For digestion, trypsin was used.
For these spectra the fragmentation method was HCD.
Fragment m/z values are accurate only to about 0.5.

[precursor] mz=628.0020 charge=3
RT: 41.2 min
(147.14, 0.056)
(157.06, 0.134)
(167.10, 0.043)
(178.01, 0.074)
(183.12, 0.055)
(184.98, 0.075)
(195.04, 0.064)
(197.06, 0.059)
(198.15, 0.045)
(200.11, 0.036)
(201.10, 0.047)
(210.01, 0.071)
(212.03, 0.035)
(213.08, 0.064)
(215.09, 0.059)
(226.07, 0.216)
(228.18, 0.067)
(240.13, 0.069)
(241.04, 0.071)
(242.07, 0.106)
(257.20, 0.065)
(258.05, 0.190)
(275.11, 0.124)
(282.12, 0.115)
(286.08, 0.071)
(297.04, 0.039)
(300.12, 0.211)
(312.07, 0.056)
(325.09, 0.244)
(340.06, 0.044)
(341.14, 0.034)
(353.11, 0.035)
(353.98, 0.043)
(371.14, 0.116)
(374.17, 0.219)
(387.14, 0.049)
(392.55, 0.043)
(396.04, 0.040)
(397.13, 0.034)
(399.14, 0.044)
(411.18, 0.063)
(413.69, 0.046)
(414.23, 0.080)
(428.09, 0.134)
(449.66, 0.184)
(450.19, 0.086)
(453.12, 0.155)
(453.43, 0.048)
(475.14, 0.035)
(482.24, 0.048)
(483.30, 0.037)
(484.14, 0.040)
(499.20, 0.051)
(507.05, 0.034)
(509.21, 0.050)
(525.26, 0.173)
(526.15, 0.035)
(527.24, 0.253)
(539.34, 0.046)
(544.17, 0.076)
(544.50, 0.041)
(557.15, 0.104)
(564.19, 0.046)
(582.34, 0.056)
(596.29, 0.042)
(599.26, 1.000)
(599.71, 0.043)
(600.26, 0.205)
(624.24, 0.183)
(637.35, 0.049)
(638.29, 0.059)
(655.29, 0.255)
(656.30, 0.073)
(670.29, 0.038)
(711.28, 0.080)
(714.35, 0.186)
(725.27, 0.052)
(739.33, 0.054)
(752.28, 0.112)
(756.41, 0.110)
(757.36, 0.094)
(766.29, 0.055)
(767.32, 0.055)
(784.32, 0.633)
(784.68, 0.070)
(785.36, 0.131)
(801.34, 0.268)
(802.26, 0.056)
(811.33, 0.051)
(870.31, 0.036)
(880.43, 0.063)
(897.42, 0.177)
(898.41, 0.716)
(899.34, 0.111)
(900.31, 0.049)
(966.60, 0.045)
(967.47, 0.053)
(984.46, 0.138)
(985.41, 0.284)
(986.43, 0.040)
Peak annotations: y1 at 147.14, y2 at 275.11, y3 at 374.17, y5 at 599.26, y5²⁺ at 300.12, y6 at 714.35, y7 at 801.34, y8 at 898.41, y8²⁺ at 450.19, y9 at 985.41, b2 at 228.18, b4 at 414.23, b5 at 527.24, b6 at 655.29, b7 at 784.32, b8 at 897.42, b9 at 984.46, y2-NH3 at 258.05, b5-H2O at 509.21, b6-NH3 at 638.29, b7-NH3 at 767.32, a2 at 200.11, b6 13C at 656.30, y7 13C at 802.26, y8 13C at 899.34, y9 13C at 986.43
Candidate peptides: {"KVGELQELSPSDPQVQK": "99%"}
Elemental formula: C81H136N22O29 | Calculated monoisotopic mass: 1880.9844 Da | Explained intensity: 50% | Bonds covered: 13 of 16